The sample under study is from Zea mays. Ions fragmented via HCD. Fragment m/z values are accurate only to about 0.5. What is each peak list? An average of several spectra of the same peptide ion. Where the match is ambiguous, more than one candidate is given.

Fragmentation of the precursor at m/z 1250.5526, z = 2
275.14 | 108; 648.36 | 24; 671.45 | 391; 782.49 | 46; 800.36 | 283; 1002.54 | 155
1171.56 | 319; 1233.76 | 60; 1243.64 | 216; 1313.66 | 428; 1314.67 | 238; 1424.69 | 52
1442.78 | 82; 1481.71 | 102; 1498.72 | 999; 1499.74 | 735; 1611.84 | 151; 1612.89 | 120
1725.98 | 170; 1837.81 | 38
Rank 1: MAVNC[+57.0215]AQNIGQAANQEEGFYER
Confidence: strong
PTMs: carbamidomethylation on C5
Peak labels: y11-H2O^2 = 648.36, y5 = 671.45, y6-H2O = 782.49, y6 = 800.36, b9 = 1002.54, y9 = 1171.56, y11 = 1313.66, y11 iso1 = 1314.67, y12-NH3 = 1424.69, y13-NH3 = 1481.71, y13 = 1498.72, y13 iso1 = 1499.74, y14 = 1611.84, y14 iso1 = 1612.89, y15 = 1725.98